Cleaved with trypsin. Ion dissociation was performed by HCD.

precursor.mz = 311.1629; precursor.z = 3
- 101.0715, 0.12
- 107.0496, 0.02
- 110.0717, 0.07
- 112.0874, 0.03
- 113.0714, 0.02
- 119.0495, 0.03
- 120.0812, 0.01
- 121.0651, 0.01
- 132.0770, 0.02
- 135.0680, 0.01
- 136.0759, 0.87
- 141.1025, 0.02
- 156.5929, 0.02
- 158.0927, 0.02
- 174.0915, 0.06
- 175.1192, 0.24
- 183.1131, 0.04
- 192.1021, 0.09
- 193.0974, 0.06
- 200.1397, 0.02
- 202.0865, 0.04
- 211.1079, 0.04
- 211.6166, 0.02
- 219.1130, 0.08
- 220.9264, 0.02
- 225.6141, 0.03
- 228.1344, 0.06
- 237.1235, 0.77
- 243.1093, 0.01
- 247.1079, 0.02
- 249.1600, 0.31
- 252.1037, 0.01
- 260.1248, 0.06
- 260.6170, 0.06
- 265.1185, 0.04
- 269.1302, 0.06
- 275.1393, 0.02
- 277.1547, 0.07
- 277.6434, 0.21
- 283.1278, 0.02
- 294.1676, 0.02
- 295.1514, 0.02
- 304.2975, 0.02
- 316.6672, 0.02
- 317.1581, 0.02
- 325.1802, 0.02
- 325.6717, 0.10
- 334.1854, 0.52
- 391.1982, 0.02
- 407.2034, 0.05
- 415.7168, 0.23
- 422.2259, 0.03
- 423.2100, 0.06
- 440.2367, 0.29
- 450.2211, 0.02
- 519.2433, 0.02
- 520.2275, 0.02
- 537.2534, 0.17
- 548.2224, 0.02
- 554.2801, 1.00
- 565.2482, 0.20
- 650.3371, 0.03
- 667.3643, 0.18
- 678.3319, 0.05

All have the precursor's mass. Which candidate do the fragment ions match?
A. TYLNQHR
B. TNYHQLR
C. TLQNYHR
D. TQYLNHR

A (TYLNQHR). Matched b and y ion counts: 9 for A, 2 for B, 4 for C and 3 for D.

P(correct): 99%
Fragment matches: 101.0715 [Imm-Q] | 110.0717 [Imm-H] | 112.0874 [Imm-R-NH3] | 136.0759 [Imm-Y] | 156.5929 [y2^2] | 158.0927 [y1-NH3] | 175.1192 [y1] | 200.1397 [internal LN-CO] | 228.1344 [internal LN] | 237.1235 [a2] | 243.1093 [internal NQ] | 247.1079 [b2-H2O] | 249.1600 [internal YL-CO] | 265.1185 [b2] | 269.1302 [y4-NH3^2] | 277.1547 [internal YL] | 277.6434 [y4^2] | 294.1676 [y2-H2O] | 295.1514 [y2-NH3] | 325.6717 [y5-NH3^2] | 334.1854 [y5^2] | 391.1982 [internal YLN] | 407.2034 [y6-NH3^2] | 415.7168 [y6^2] | 422.2259 [y3-H2O] | 423.2100 [y3-NH3] | 440.2367 [y3] | 537.2534 [y4-NH3] | 554.2801 [y4] | 650.3371 [y5-NH3] | 667.3643 [y5]